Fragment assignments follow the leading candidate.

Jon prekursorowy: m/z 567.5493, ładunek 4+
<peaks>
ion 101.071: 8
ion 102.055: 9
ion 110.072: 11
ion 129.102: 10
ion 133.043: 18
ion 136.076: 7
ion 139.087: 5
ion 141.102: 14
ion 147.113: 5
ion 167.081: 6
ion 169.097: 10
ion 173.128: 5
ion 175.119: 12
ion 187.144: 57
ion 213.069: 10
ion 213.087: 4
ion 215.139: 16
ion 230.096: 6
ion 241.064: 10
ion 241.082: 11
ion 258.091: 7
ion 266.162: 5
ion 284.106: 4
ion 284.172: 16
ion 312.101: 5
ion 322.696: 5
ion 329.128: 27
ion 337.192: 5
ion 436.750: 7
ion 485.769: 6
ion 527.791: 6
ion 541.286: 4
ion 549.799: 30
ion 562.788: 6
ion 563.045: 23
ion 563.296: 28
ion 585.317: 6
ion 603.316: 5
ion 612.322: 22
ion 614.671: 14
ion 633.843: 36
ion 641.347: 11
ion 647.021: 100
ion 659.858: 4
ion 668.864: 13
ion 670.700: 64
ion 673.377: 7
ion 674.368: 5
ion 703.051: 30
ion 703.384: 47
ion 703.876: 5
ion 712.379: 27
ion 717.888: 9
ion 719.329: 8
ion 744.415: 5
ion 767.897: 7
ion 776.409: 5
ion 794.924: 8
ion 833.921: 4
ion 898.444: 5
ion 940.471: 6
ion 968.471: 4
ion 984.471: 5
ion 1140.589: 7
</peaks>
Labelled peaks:
| m/z | ion |
|---|---|
| 175.119 | y1 +R |
| 322.696 | y5^2 |
| 436.750 | y7^2 +VE |
| 549.799 | y9^2 +PE |
| 585.317 | y10^2 +A |
| 633.843 | y11^2 +P |
| 717.888 | y13^2 +PA |
| 794.924 | y15^2 +GP |
| 614.671 | y17^3 +PR |
| 647.021 | y18^3 +P |
| 670.700 | y19^3 +A |
| 703.051 | y20^3 +P |
| 258.091 | b2 +C(+57.02)P |
| 329.128 | b3 +A |
| 541.286 | y9-17^2 |
| 719.329 | b7-17 |
| 984.471 | b10-17 |
| 133.043 | a1 |
| 230.096 | a2 |
| 563.045 | parent-18^4 |
| 563.296 | parent-17^4 |
| 141.102 | int. PA-28 |
| 169.097 | int. PA |
| 102.055 | imm. E |
| 703.384 | y20^3+i |
Rank 1: C(+57.02)PAPPRGPPAPAPEVEELARR
Reliability: 0.99
Competing matches: -
Intensity explained: 59%
Source protein: Nestin (NES, P48681)
Observed mass: 2266.168 Da

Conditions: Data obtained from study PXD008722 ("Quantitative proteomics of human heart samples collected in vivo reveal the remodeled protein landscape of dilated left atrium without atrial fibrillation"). The sample was prepared from Homo sapiens. Sample conditions: material: right atrium biopsy; clinical group: mitral valve regurgitation; fraction: 7. The proteins were cleaved with trypsin. The mass spectrometer used was Q Exactive, with HCD as the fragmentation method.